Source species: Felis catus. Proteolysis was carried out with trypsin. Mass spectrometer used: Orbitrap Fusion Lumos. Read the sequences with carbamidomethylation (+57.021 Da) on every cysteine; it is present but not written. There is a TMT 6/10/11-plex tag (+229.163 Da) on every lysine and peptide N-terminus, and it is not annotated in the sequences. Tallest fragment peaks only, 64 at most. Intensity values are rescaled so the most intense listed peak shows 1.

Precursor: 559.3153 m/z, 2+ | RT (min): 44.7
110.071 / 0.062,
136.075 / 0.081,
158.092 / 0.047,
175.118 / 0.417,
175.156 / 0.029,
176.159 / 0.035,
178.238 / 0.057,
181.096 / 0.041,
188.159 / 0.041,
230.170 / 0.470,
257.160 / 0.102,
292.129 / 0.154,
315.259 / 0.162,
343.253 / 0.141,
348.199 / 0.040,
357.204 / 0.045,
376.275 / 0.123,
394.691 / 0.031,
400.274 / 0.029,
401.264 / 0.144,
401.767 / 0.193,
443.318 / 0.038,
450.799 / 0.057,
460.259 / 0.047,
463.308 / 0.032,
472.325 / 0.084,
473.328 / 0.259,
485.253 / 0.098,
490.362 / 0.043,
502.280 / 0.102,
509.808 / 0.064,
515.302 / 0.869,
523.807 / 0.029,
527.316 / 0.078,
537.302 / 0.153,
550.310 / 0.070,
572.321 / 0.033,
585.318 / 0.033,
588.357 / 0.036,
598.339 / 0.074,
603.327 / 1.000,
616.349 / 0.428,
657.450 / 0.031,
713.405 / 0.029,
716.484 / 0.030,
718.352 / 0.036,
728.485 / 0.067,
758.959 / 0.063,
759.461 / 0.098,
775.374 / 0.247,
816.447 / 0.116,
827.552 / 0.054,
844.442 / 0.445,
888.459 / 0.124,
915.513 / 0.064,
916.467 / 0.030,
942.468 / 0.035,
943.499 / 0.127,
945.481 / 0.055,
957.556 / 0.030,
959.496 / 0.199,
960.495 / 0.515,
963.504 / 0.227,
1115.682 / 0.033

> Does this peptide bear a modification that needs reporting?
No, nothing to report.

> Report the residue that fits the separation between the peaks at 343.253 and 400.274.
The residue mass of glycine (G) is 57.021, which matches the gap of 57.021.

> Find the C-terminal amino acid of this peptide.
Arginine, R.

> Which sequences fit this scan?
IGDTPMVR (confidence 99%)

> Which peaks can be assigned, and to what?
y5 at 603.327 | b3 at 515.302 | intact tag at 230.170 | b6 at 844.442 | b4 at 616.349 | y1 at 175.118 | y7 at 775.374 | a1 at 315.259 | b1 at 343.253 | a6 at 816.447 | y2-NH3 at 257.160 | y4 at 502.280 | y4-NH3 at 485.253 | b4-H2O at 598.339 | precursor-H2O²⁺ at 550.310 | y1-NH3 at 158.092 | a4 at 588.357 | y6 at 718.352 | y5-H2O at 585.318 | b5 at 713.405 | b2 at 400.274

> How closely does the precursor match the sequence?
Error -0.3 ppm vs. calculated m/z 559.3155.

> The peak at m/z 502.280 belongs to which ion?
The signal at m/z 502.280 corresponds to y4, namely the last 4 residues (PMVR), charge 1+.

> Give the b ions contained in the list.
b1, b2, b3, b4, b5 and b6.

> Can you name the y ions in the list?
y1, y4, y5, y6 and y7.